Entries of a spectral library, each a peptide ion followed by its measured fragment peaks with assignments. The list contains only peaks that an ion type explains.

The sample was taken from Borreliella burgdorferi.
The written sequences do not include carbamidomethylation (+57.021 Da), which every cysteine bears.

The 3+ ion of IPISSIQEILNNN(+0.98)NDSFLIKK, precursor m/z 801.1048
120.081 534 imm(F)
129.102 999 y1-H2O
130.086 196 y1-NH3
147.113 330 y1
173.128 122 internal IS-CO
183.113 88 internal IS-H2O
183.149 645 a2
199.180 143 internal IL-CO
201.123 327 internal IS
211.144 513 b2
215.139 120 internal EI-CO
227.175 116 internal IL
228.134 98 internal LN
230.077 88 internal NN(+0.98)
242.150 93 internal IQ
242.186 114 internal IK
243.134 122 internal EI
258.108 235 internal QE
261.157 136 internal FL
275.208 268 y2
298.176 164 internal PIS
329.183 84 internal SIQ
348.193 88 internal SFL
371.192 174 internal IQE
385.209 197 internal PISS
388.291 133 y3
470.296 114 a5
480.282 235 b5-H2O
482.777 95 y8++
498.292 251 b5
501.376 167 y4
593.365 126 b6-H2O
597.311 91 y10++
611.375 143 b6
626.350 174 internal PISSIQ
648.445 126 y5
654.332 98 y11++
710.879 86 y12++
735.476 243 y6
739.435 215 b7
850.498 150 y7
868.477 897 b8
963.551 89 b9-H2O
964.545 462 y8
981.559 245 b9
1079.573 442 y9
1176.585 100 y10-NH3
1193.616 234 y10
1194.618 240 y10 iso1
1290.634 258 y11-NH3
1307.655 517 y11
1403.711 223 y12-NH3
1420.739 322 y12
Estimated confidence: very likely, 95%

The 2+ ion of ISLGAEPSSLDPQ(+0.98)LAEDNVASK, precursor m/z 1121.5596
129.066 35 internal GA
129.102 39 y1-H2O
147.113 39 y1
171.113 21 internal LG
173.128 58 a2
183.113 21 b2-H2O
185.092 25 internal PS
201.087 51 internal AE
201.123 101 b2
227.102 40 internal EP
234.145 54 y2
240.134 29 internal SLG-H2O
242.150 48 internal LGA
258.108 91 internal GAE
258.145 120 internal SLG
272.125 24 internal PSS
296.197 43 b3-H2O
305.182 105 y3
329.182 133 internal SLGA
371.192 68 internal LGAE
371.230 33 b4
404.249 47 y4
411.224 20 internal PQ(+0.98)LA
414.272 27 a5
442.269 41 b5
500.235 254 internal PSSLD
518.293 73 y5
543.315 41 a6
553.299 55 b6-H2O
571.311 65 b6
633.321 93 y6
655.295 47 internal PQ(+0.98)LAED
755.398 37 b8
762.362 111 y7
833.402 143 y8
836.412 125 y16++
946.485 84 y9
1070.535 32 b11
1075.527 40 y10
1172.582 999 y11
1287.608 255 y12
1400.695 84 y13
1487.729 63 y14
1574.752 73 y15
1653.801 57 y16-H2O
1671.811 682 y16
1782.841 42 y17-H2O
Estimated confidence: near certain, 99%